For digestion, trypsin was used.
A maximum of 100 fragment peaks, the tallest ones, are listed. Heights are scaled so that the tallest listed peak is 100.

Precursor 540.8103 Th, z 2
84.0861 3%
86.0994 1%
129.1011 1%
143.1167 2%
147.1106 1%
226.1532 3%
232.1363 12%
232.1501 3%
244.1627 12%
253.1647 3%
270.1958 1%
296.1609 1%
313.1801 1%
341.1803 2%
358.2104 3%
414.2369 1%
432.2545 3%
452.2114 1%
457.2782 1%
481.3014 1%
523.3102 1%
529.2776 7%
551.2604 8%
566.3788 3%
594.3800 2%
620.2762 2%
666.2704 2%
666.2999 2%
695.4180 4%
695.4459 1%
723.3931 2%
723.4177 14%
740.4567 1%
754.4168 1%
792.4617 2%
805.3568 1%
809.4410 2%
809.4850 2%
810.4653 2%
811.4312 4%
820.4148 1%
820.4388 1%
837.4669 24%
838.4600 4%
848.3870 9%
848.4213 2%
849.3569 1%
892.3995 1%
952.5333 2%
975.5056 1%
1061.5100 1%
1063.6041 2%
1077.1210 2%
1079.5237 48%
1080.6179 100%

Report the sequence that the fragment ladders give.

The precursor sits at m/z 540.8103 with charge 2+, so the neutral mass is 1079.606 Da.

y series (read from the C-terminus; start 19.018, water plus a proton):
y1 147.1106: +128.0928 = K
y2 244.1627: +97.0521 = P
y3 358.2104: +114.0477 = N
y 754.4168: +396.2064 = an unresolved gap
y 811.4312: +57.0144 = G
MH+ exceeds the last y ion by 269.18, corresponding to a gap (could be L/I + R, in either order)

b ions read from the N-terminal end; the starting point is a proton (1.007):
b2 270.1958: +269.1885 = a gap (could be L/I + R, in either order)
b 481.3014: +211.1056 = a gap (could be N + P, in either order)
b 594.3800: +113.0786 = L/I
b 723.4177: +129.0377 = E
b 837.4669: +114.0492 = N
The last b ion falls 225.14 short of MH+ minus water, which corresponds to a gap (could be K + P, in either order)

Given the precursor mass, the b ion at 481.3014 and the y ion at 754.4168 break bonds that are 154.10 apart: an unresolved gap

So far the sequence reads {269.1885}G{154.10}LENPK, with masses in place of the unread parts. Each L may be isoleucine.

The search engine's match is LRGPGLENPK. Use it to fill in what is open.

LR accounts for the 269.1885 gap (calc. 269.185).
PG accounts for the 154.10 gap (calc. 154.074).
Whole peptide: calculated 1079.609 Da, measured 1079.606.

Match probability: 0.99
Peak assignments:
| m/z | ion |
|---|---|
| 147.1106 | y1 |
| 244.1627 | y2 |
| 358.2104 | y3 |
| 754.4168 | y7 |
| 811.4312 | y8 |
| 270.1958 | b2 |
| 481.3014 | b5 |
| 594.3800 | b6 |
| 723.4177 | b7 |
| 837.4669 | b8 |
| 129.1011 | y1-H2O |
| 226.1532 | y2-H2O |
| 341.1803 | y3-NH3 |
| 253.1647 | b2-NH3 |
| 232.1363 | b5-H2O^2 |
| 820.4388 | b8-NH3 |
| 86.0994 | a1 |
| 566.3788 | a6 |
| 695.4180 | a7 |
| 1080.6179 | precursor |
| 838.4600 | b8 isotope |